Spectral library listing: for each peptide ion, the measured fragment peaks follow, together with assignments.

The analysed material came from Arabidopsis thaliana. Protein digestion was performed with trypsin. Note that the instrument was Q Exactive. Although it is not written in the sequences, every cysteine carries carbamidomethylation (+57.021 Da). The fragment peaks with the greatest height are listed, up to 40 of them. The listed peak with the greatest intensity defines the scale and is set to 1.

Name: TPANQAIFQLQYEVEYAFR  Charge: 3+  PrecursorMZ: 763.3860
1317.653/0.17 [y10]
1204.573/0.34 [y9]
1187.546/0.19 [y9-NH3]
1076.511/0.99 [y8]
1075.502/0.11
971.501/0.30 [b9]
954.479/0.13 [b9-NH3]
913.447/0.60 [y7]
896.410/0.14
895.437/0.10 [y7-H2O]
843.454/0.14
826.417/0.10 [b8-NH3]
821.496/0.12
784.404/0.61 [y6]
696.373/0.69 [b7]
685.335/0.47 [y5]
679.350/0.20 [b7-NH3]
678.364/0.13 [b7-H2O]
595.324/0.11 [PANQAI internal]
587.394/0.10
583.286/0.33 [b6]
556.292/0.45 [y4]
512.249/0.12 [b5]
488.324/0.12
482.237/0.11 [PANQA internal]
411.200/0.11 [PANQ internal]
393.227/0.13 [y3]
322.189/0.13 [y2]
293.115/0.16 [YE internal]
276.136/0.37 [FQ internal]
261.974/0.18
242.151/0.20 [a3]
229.120/0.12 [EV internal]
201.124/0.16 [EV-CO internal]
197.130/0.10
175.120/0.31 [y1]
165.103/0.11
136.077/0.39 [imm Y]
129.103/0.13
120.082/1.00 [imm F]
Match probability: 99%

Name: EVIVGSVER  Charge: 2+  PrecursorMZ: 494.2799
947.513/0.06
774.436/0.19
759.440/0.44 [y7]
732.419/0.41
689.362/0.06
646.357/0.65 [y6]
610.327/0.04
547.287/1.00 [y5]
490.266/0.10 [y4]
477.244/0.05
473.237/0.05 [y4-NH3]
342.206/0.05 [b3]
324.192/0.05 [b3-H2O]
240.135/0.04
231.098/0.14
229.120/0.33 [b2]
226.121/0.05
213.161/0.05 [VI internal]
211.110/0.05 [b2-H2O]
203.104/0.24
201.124/0.56 [a2]
195.078/0.11
187.109/0.43 [SV internal]
185.165/0.20 [VI-CO internal]
185.093/0.15
183.114/0.17
175.120/0.33 [y1]
173.130/0.06
168.066/0.04
167.082/0.05
159.078/0.04
157.098/0.04 [VG internal]
155.082/0.05
147.113/0.12
140.071/0.12
136.076/0.06
130.087/0.05
129.103/0.27 [VG-CO internal]
127.087/0.04
120.082/0.25
Match probability: 99%

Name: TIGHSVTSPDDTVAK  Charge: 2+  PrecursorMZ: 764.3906
1313.634/0.16 [y13]
1211.542/0.14
1193.535/0.15
1119.559/1.00 [y11]
1110.502/0.13 [b11]
1101.545/0.12 [y11-H2O]
1032.528/0.48 [y10]
933.458/0.81 [y9]
832.416/0.35 [y8]
783.406/0.23 [b8]
755.382/0.32 [p-H2O²⁺]
747.379/0.18
745.376/0.52 [y7]
678.362/0.07 [b7-H2O]
657.324/0.22 [y13²⁺]
648.316/0.22
639.813/0.24
628.813/0.23 [y12²⁺]
606.283/0.15 [b12²⁺]
597.273/0.16 [b12-H2O²⁺]
595.324/0.22 [b6]
577.310/0.25 [b6-H2O]
533.294/0.21 [y5]
496.257/0.25 [b5]
478.245/0.11 [b5-H2O]
418.268/0.31 [y4]
409.222/0.38 [b4]
381.231/0.31
363.176/0.09
328.114/0.15 [PDD internal]
317.220/0.13 [y3]
282.122/0.23 [GHS internal]
264.110/0.21 [GHS-H2O internal]
218.152/0.67 [y2]
195.089/0.50 [GH internal]
187.146/0.39 [a2]
167.094/0.44 [GH-CO internal]
147.114/0.38 [y1]
130.087/0.17 [y1-NH3]
129.103/0.29 [y1-H2O]
Match probability: 99%

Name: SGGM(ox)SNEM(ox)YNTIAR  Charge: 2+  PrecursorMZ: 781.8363
1406.689/0.09
1214.556/0.55 [y10]
1197.512/0.17
1196.541/0.07 [y10-H2O]
1150.554/0.78 [y10-CH4SO]
1133.531/0.19
1132.533/0.07
1127.518/0.43 [y9]
1063.519/0.52 [y9-CH4SO]
1046.495/0.07
1014.469/0.24
1013.479/0.53 [y8]
995.456/0.15 [y8-H2O]
949.478/0.67 [y8-CH4SO]
931.459/0.19
901.377/0.06
884.432/0.56 [y7]
820.435/0.66 [y7-CH4SO]
737.398/1.00 [y6]
718.366/0.15
717.370/0.07
662.206/0.07 [b7-NH3]
574.333/0.67 [y5]
460.289/0.54 [y4]
372.153/0.08 [b5-CH4SO]
359.241/0.33 [y3]
354.140/0.06
349.119/0.52 [b4]
303.132/0.06
285.119/0.06 [b4-CH4SO]
257.124/0.26
246.157/0.95 [y2]
228.099/0.14
205.065/0.09 [GM(ox) internal]
202.083/0.97 [b3]
175.120/0.68 [y1]
155.082/0.16
145.061/0.21 [b2]
129.103/0.14
124.040/0.09
Match probability: 99%

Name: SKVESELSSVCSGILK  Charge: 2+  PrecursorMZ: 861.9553
1507.777/0.49 [y14]
1463.711/0.08 [b14]
1408.705/0.61 [y13]
1390.704/0.09 [y13-H2O]
1350.630/0.09 [b13]
1279.663/0.57 [y12]
1192.631/0.26 [y11]
1063.587/0.50 [y10]
1046.545/0.07 [b10]
950.503/0.73 [y9]
852.949/0.09 [p-H2O²⁺]
776.436/0.16 [y7]
773.409/0.17 [b7]
755.394/0.08 [b7-H2O]
745.416/0.06 [a7]
677.369/0.37 [y6]
660.323/0.14 [b6]
642.315/0.08 [b6-H2O]
531.278/0.10 [b5]
517.336/0.18 [y5]
513.267/0.07 [b5-H2O]
444.247/0.24 [b4]
430.304/0.12 [y4]
426.237/0.08 [b4-H2O]
418.177/0.05 [CSGI internal]
385.210/0.13
327.168/0.09
315.204/0.52 [b3]
297.193/0.33 [b3-H2O]
280.166/0.06
260.198/0.26 [y2]
256.167/0.15
229.119/0.09 [VE internal]
216.135/0.79 [b2]
201.124/0.05 [LS internal]
198.125/0.13 [b2-H2O]
171.114/0.06 [GI internal]
147.113/0.17 [y1]
130.087/0.10 [y1-NH3]
129.103/1.00 [y1-H2O]
Match probability: 99%